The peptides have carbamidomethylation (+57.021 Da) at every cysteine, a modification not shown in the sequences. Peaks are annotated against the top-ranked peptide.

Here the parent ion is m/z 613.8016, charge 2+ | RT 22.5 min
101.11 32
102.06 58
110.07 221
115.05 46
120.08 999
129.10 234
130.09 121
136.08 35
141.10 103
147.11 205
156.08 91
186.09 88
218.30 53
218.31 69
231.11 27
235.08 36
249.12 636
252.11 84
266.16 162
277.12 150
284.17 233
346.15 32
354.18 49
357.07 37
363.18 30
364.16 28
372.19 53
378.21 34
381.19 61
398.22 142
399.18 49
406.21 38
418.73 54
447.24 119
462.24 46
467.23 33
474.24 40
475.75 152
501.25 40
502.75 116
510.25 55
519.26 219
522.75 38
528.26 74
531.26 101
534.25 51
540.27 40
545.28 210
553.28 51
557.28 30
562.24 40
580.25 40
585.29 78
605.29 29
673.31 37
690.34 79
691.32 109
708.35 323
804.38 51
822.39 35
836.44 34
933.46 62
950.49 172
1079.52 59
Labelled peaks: {"immonium K": 101.11, "immonium E": 102.06, "immonium H": 110.07, "immonium F": 120.08, "y1-H2O+": 129.10, "y1-NH3+": 130.09, "immonium Y": 136.08, "y1+": 147.11, "a2+": 249.12, "internal NH": 252.11, "y2-H2O+": 266.16, "b2+": 277.12, "y2+": 284.17, "internal EK[GG]-H2O": 354.18, "internal EK[GG]": 372.19, "internal K[GG]Y-CO": 378.21, "y3-NH3+": 381.19, "y3+": 398.22, "internal FNH": 399.18, "internal K[GG]Y": 406.21, "y6-NH3++": 467.23, "y6++": 475.75, "b3-H2O+": 501.25, "b3+": 519.26, "y4-NH3+": 528.26, "y7-H2O++": 531.26, "y7++": 540.27, "y4+": 545.28, "internal K[GG]YF": 553.28, "internal YFNH": 562.24, "precursor-NH3++": 605.29, "y5-NH3+": 691.32, "y5+": 708.35, "y6-NH3+": 933.46, "y6+": 950.49, "y7+": 1079.52}
First choice: FEK[GG]YFNHK
Conf.: very strong, 99%
Molecular formula: C58H79N15O15
Calculated mass: 1225.5880 Da
Precursor error: +0.5 ppm
Share of listed intensity explained: 77%
Protein: Ubiquitin-like modifier-activating enzyme 6 (UBA6, A0AVT1)
Location: 707-714
Protein's organism: Homo sapiens
Observed mass: 1225.589 Da
Stretches of unproven order: none

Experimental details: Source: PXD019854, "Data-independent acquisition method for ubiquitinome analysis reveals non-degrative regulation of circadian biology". Organism of origin: Homo sapiens. The proteins underwent trypsin digestion. Which instrument and fragmentation? Q Exactive and HCD.